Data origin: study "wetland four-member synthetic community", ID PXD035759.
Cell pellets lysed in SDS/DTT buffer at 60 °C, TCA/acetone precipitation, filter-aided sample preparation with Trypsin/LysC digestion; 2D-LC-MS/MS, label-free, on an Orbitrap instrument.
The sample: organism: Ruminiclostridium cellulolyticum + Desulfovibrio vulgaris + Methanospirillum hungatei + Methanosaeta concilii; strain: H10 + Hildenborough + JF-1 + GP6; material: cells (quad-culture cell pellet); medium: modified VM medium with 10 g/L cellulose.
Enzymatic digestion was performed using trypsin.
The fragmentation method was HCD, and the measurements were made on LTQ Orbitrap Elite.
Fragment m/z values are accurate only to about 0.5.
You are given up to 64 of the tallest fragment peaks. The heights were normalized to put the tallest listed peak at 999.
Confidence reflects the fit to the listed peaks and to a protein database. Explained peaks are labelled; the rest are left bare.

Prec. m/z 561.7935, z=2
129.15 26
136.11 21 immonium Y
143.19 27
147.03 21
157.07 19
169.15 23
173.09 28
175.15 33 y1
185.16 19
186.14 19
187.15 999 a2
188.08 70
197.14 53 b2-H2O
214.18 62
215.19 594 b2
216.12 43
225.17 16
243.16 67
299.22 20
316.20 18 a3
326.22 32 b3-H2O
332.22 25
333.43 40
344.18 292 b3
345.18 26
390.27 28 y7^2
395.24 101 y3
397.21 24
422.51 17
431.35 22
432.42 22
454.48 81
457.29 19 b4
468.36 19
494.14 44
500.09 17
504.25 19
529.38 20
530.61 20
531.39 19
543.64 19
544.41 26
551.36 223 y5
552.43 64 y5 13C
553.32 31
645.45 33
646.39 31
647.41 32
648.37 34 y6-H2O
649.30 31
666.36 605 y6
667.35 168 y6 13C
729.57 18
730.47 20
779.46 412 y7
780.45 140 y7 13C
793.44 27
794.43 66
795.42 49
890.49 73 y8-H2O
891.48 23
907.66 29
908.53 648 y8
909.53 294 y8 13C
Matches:
1. TLEIN[+0.9840]GVGYR (confidence 0.95)
PTMs: deamidation on N5
Molecular formula: C49H79N13O17
Calculated mass: 1121.5717 Da
Mass error: +0.7 ppm
Intensity explained: 79%
Bonds covered: 6 of 9
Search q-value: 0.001
Organism: Ruminiclostridium cellulolyticum